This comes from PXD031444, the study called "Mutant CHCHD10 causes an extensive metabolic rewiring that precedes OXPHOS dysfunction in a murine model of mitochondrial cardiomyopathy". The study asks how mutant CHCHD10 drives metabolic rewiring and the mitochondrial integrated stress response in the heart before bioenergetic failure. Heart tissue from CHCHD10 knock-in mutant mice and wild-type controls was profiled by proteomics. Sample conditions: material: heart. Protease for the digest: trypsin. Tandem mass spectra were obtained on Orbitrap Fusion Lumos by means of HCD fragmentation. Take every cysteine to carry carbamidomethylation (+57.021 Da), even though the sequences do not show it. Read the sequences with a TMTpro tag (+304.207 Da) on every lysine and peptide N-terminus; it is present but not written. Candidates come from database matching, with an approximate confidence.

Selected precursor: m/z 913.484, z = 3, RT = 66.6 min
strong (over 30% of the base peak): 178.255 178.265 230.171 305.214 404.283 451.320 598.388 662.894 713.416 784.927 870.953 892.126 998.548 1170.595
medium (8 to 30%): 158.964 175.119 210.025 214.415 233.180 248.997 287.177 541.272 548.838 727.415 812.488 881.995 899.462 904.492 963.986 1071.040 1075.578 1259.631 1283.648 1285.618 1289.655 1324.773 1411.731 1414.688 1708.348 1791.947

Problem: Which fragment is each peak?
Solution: cleaved tag = 305.214, b_1+ = 404.283, y_1+ = 451.320, b_4++ = 548.838, y_2+ = 598.388, b_6++ = 662.894, y_3+ = 713.416, b_7++ = 727.415, b_8++ = 784.927, y_4+ = 812.488, b_10++ = 870.953, b_11++ = 899.462, b_12++ = 963.986, y_6+ = 998.548, b_14++ = 1071.040, y_8+ = 1170.595, y_9+ = 1285.618, b_6+ = 1324.773

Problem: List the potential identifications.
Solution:
1. VMKELDEN[Deamidated]GDGEVDFK 0.99

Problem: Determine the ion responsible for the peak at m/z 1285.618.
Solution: The ion y_9+ gives the peak at m/z 1285.618; it corresponds to the last 9 residues (NGDGEVDFK), charge 1+.

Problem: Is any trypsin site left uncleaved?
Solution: 1 (after K3).

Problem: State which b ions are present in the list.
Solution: b1, b4, b6, b7, b8, b10, b11, b12 and b14.